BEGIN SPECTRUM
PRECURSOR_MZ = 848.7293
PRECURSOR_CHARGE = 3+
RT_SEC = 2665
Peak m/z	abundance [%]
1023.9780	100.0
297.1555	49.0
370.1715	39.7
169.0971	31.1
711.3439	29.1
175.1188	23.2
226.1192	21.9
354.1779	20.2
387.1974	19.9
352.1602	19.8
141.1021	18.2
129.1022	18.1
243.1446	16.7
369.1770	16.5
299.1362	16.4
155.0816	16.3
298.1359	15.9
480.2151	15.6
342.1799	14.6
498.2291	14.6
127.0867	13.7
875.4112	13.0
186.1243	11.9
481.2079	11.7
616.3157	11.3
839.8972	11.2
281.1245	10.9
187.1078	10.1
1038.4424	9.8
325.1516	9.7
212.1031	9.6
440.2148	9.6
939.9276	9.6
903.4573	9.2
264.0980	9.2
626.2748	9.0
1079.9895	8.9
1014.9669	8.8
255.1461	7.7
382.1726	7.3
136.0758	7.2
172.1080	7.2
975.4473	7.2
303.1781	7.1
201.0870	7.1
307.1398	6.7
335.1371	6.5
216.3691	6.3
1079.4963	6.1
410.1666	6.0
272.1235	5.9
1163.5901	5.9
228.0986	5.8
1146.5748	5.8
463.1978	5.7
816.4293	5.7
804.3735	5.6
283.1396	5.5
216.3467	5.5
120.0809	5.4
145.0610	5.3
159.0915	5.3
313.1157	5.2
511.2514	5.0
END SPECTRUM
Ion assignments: 127.0867 [internal GP-CO], 141.1021 [internal PA-CO], 145.0610 [b2], 155.0816 [internal GP], 159.0915 [imm(W)], 169.0971 [internal PA], 175.1188 [y1], 187.1078 [internal VS], 201.0870 [internal AE], 212.1031 [internal GGP], 226.1192 [internal QP], 272.1235 [internal AEA], 281.1245 [b4-H2O], 283.1396 [internal GGPA], 297.1555 [internal PAQ], 299.1362 [b4], 303.1781 [y2], 342.1799 [a5], 352.1602 [b5-H2O], 354.1779 [internal GPAQ], 369.1770 [internal PAEA], 370.1715 [b5], 440.2148 [internal PAEAA], 480.2151 [b6-H2O], 481.2079 [b6-NH3], 498.2291 [b6], 511.2514 [internal PAEAAA], 616.3157 [y5-NH3], 711.3439 [y12++], 804.3735 [y14++], 816.4293 [y7-NH3], 839.8972 [y15++], 875.4112 [y16++], 903.4573 [y8-NH3], 939.9276 [y17++], 975.4473 [y18++], 1014.9669 [y19-H2O++], 1023.9780 [y19++], 1079.4963 [y20-NH3++], 1079.9895 [y20-NH3++ M+1], 1146.5748 [y10-NH3], 1163.5901 [y10]
Ranking:
  SGGPAQPAEAAADEEGWSTVSSRQR (confident, 99%)
Modified residues: none | Formula: C104H162N34O41 | Calculated monoisotopic mass: 2543.1637 Da | Mass error: +0.9 ppm | Explained intensity: 77% | Bonds covered: 13 of 24 | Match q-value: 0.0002

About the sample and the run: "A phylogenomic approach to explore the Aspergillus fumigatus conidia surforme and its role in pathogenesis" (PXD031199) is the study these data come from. Conditions of this sample: material: conidial surface peptides (trypsin shaving); medium: potato dextrose agar. Digestion was done with trypsin. Recorded on Q Exactive HF.